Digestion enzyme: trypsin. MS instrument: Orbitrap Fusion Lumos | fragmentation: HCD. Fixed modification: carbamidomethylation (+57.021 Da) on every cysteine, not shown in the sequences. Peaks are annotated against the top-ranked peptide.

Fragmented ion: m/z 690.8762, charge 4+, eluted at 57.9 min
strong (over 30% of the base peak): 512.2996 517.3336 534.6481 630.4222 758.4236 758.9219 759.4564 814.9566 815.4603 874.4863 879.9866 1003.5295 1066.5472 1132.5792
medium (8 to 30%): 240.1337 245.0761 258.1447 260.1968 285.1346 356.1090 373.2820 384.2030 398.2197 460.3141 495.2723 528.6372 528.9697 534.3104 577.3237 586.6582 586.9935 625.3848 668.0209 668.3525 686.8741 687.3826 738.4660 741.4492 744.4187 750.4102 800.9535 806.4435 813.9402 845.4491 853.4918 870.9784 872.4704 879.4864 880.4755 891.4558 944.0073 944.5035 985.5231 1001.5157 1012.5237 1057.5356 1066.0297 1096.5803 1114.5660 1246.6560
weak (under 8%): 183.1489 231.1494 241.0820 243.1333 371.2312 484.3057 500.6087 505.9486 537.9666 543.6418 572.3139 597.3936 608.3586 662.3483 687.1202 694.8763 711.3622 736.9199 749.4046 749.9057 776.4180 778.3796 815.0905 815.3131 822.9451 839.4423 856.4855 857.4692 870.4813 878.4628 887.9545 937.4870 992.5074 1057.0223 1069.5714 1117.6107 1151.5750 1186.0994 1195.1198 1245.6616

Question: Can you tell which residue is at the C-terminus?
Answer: Lysine (K)

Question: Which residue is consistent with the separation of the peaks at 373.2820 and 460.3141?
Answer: The step is 87.0321; serine (S) has residue mass 87.0320 and matches it.

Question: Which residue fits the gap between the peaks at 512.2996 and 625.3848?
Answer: The separation is 113.0852, consistent with leucine or isoleucine (L/I) at residue mass 113.0841.

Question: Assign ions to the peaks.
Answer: y2 260.20; y3 373.28; y4 460.31; y5 517.33; y6 630.42; y7 759.46; y8 874.49; y9 1003.53; y10 1132.58; y11 1245.66; y20 3+ 750.41; b4 512.30; b5 625.38; b6 738.47; b7 853.49; b13 2+ 758.42; b13 3+ 505.95; b14 2+ 814.96; b14 3+ 543.64; b15 2+ 879.49; b15 3+ 586.66; b16 2+ 944.01; b17 2+ 1001.52; b17 3+ 668.02; b18 2+ 1066.03; y7-H2O 741.45; y7-H2O 2+ 371.23; y8-H2O 856.49; y8-NH3 857.47; y9-H2O 985.52; y10-H2O 1114.57; b4-NH3 495.27; b5-NH3 608.36; b13-H2O 2+ 749.40; b13-NH3 2+ 749.91; b14-NH3 2+ 806.44; b15-H2O 2+ 870.48; b15-NH3 2+ 870.98; b17-H2O 2+ 992.51; b18-H2O 2+ 1057.02; b18-NH3 2+ 1057.54; b21-NH3 2+ 1186.10; a4 484.31; LGS-H2O internal 240.13; IE internal 243.13; ED internal 245.08; LGS internal 258.14; FH internal 285.13; VFH internal 384.20; FHI internal 398.22; b15 3+ isotope 586.99; b17 3+ isotope 668.35; b13 2+ isotope 758.92; b14 2+ isotope 815.46; b15 2+ isotope 879.99; b16 2+ isotope 944.50; y11 isotope 1246.66

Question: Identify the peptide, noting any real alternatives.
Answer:
1. KVFHILDKDKSGFIEEDELGSILK (confident, 99%)

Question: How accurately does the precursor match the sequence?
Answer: Calculation gives m/z 690.8759, hence an error of +0.4 ppm.

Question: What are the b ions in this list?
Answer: b4, b5, b6, b7, b13, b14, b15, b16, b17 and b18.

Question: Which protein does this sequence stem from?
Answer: Parvalbumin alpha (Pvalb, P32848), residues 46 to 69.

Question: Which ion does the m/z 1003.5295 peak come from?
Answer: Peak at m/z 1003.5295, assigned y9: the last 9 residues (EDELGSILK), charge 1+.